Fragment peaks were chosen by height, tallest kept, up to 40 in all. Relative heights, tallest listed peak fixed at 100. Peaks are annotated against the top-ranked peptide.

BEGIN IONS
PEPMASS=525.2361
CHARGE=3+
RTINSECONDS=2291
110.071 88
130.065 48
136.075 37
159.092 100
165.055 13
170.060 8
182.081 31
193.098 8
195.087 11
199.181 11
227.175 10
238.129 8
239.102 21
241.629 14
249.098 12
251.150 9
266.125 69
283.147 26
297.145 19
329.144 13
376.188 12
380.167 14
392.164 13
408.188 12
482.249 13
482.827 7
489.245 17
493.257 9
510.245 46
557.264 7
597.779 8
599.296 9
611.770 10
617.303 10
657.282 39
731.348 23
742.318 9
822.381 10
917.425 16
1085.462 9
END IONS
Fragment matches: {"y1 +Y": 182.081, "y2 +G": 239.102, "y4 +HL": 489.245, "y5 +Q": 617.303, "y6 +N": 731.348, "y7 +W": 917.425, "b3 +AGH": 266.125, "b5 +PF": 510.245, "b6 +M[Oxidation]": 657.282, "b6++": 329.144, "b9 +WNQ": 1085.462, "a3": 238.129, "a5": 482.249, "internal GH": 195.087, "internal HL": 251.150, "internal NQH": 380.167, "internal PFM[Oxidation]": 392.164, "immonium H": 110.071, "immonium Y": 136.075, "immonium W": 159.092}
Putative peptide: AGHPFM[Oxidation]WNQHLGY, probability 99%
Chemical formula: C73H96N20O18S; Calculated mass: 1572.6932 Da; Precursor mass error: -4.3 ppm; Cleavages seen: 8 of 12; Organism: Homo sapiens; Neutral mass: 1572.686 Da; Order not fixed by the main ion series: A1-H3, P4-F5, H10-L11

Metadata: The biological material was derived from Homo sapiens. Fragmentation | HCD.